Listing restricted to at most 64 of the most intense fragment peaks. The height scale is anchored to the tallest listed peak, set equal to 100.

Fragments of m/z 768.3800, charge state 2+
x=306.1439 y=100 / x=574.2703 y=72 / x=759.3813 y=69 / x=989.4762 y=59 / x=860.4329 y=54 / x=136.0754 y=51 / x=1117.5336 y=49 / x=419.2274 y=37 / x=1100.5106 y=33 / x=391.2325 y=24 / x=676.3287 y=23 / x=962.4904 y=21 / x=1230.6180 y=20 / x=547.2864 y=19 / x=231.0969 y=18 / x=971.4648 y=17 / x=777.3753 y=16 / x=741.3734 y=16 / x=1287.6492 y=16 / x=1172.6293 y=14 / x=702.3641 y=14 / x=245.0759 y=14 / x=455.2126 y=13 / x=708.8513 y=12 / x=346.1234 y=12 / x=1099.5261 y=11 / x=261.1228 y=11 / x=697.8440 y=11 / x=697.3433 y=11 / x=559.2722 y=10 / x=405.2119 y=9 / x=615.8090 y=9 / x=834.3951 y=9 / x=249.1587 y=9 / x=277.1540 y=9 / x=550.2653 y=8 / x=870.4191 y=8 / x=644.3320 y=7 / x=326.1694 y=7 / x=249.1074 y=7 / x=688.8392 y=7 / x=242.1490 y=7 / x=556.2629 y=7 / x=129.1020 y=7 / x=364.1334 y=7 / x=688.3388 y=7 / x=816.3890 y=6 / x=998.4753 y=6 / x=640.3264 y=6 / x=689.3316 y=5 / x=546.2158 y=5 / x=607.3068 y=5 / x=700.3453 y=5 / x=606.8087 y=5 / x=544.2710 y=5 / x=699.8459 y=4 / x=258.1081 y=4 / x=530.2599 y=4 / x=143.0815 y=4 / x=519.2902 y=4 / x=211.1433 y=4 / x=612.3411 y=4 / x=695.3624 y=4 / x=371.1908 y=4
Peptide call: AAYLQETGKPLDET
Confidence: 99%
Modifications: none
Molecular formula: C67H106N16O25
Monoisotopic mass: 1534.7515 Da
Precursor error: -3.9 ppm
Explained intensity: 94%
Bonds covered: 11 of 13
Organism: Homo sapiens
Neutral mass: 1534.745 Da
Residues whose order the peaks leave open: P10-L11
Identified fragments:
y2: 249.1074
y3: 364.1334
y5: 574.2703
y6: 702.3641
y7: 759.3813
y8: 860.4329
y9: 989.4762
y10: 1117.5336
y10++: 559.2722
y11: 1230.6180
y11++: 615.8090
y12++: 697.3433
b2: 143.0815
b3: 306.1439
b4: 419.2274
b5: 547.2864
b6: 676.3287
b7: 777.3753
b8: 834.3951
b9: 962.4904
b11: 1172.6293
b12: 1287.6492
b12++: 644.3320
b13++: 708.8513
y2-H2O: 231.0969
y3-H2O: 346.1234
y5-H2O: 556.2629
y7-H2O: 741.3734
y7-H2O++: 371.1908
y9-H2O: 971.4648
y10-H2O: 1099.5261
y10-NH3: 1100.5106
y10-H2O++: 550.2653
y11-H2O++: 606.8087
y12-H2O++: 688.3388
b5-NH3: 530.2599
b8-H2O: 816.3890
b13-H2O++: 699.8459
b13-NH3++: 700.3453
a4: 391.2325
a5: 519.2902
int. PL: 211.1433
int. LQ: 242.1490
int. DE: 245.0759
int. YL-CO: 249.1587
int. QE: 258.1081
int. YL: 277.1540
int. PLD: 326.1694
int. YLQ: 405.2119
int. PLDE: 455.2126
immonium Y: 136.0754
y11-H2O++ isotope: 607.3068
y12-H2O++ isotope: 688.8392
y12++ isotope: 697.8440

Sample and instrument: Sampled organism(s): Homo sapiens. Peptide fragmentation: HCD.